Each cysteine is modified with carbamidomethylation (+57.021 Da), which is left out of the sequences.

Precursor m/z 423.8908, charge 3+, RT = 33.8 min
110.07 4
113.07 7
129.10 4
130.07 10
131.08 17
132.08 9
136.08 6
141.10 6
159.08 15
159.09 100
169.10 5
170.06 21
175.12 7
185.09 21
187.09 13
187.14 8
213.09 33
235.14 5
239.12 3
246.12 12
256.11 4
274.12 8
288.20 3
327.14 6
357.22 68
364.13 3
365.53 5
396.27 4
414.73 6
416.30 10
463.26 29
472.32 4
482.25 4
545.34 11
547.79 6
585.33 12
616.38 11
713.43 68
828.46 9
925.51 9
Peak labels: 159.09 -> imm W | 357.22 -> y6^2 | 713.43 -> y6 | 213.09 -> int(PD) | 463.26 -> y8^2 | 185.09 -> int(PD-28) | 131.08 -> a2 | 159.08 -> b2 | 246.12 -> int(SW-28) | 545.34 -> y4 | 616.38 -> y5 | 416.30 -> y3 | 828.46 -> y7 | 925.51 -> y8 | 274.12 -> int(SW) | 414.73 -> y7^2 | 327.14 -> b3-18 | 547.79 -> y9-17^2 | 141.10 -> int(PA-28) | 169.10 -> int(PA) | 129.10 -> y1-18 | 256.11 -> int(SW-18)
Best candidate: ASWPDPAEIRK [0.99]
Formula: C57H88N16O17
Monoisotopic mass: 1268.6513 Da
Intensity explained: 78%
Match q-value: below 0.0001
Residues the ladder does not order: A1-S2, I9-K11

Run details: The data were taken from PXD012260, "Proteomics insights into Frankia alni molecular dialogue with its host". Source species: Frankia alni ACN14a. Sample details: strain: ACN14a. The protease used was trypsin. Measured on Q Exactive.